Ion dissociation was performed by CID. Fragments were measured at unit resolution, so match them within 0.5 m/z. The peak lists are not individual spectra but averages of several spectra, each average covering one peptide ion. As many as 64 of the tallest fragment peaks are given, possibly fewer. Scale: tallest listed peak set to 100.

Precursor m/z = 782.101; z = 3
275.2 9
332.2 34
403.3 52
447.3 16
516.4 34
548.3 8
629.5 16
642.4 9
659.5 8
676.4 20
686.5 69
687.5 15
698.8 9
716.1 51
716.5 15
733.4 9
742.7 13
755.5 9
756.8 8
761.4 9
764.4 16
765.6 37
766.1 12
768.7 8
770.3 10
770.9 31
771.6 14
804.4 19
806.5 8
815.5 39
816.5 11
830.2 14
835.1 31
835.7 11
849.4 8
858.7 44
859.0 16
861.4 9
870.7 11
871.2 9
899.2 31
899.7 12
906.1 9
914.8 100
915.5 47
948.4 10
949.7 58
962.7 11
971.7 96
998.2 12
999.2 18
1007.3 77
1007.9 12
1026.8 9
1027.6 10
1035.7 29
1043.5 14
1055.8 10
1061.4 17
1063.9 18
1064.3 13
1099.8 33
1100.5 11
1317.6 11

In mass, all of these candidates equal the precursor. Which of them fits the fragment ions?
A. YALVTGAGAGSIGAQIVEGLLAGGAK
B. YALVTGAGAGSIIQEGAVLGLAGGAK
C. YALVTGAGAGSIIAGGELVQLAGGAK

A, which is YALVTGAGAGSIGAQIVEGLLAGGAK.

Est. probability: 0.99
Ions assigned: 275.2 = y3, 332.2 = y4, 403.3 = y5, 447.3 = b4, 516.4 = y6, 548.3 = b5, 629.5 = y7, 642.4 = y14 2+, 659.5 = b15 2+, 676.4 = b7, 686.5 = y8, 687.5 = y8 isotope, 698.8 = y15 2+, 716.1 = b16 2+, 733.4 = b8, 742.7 = y16 2+, 765.6 = b17 2+, 770.9 = y17 2+, 804.4 = b9, 806.5 = y18 2+, 815.5 = y9, 816.5 = y9 isotope, 830.2 = b18 2+, 835.1 = y19 2+, 849.4 = b19-H2O 2+, 858.7 = b19 2+, 861.4 = b10, 870.7 = y20 2+, 899.2 = y21 2+, 906.1 = b20-H2O 2+, 914.8 = b20 2+ or y10, 948.4 = b11, 949.7 = y22 2+, 962.7 = b21-H2O 2+, 971.7 = b21 2+, 998.2 = b22-H2O 2+, 999.2 = y23 2+, 1007.3 = b22 2+, 1026.8 = b23-H2O 2+, 1027.6 = y11, 1035.7 = b23 2+, 1043.5 = b12-H2O, 1055.8 = y24 2+, 1064.3 = b24 2+, 1099.8 = b25 2+, 1317.6 = b15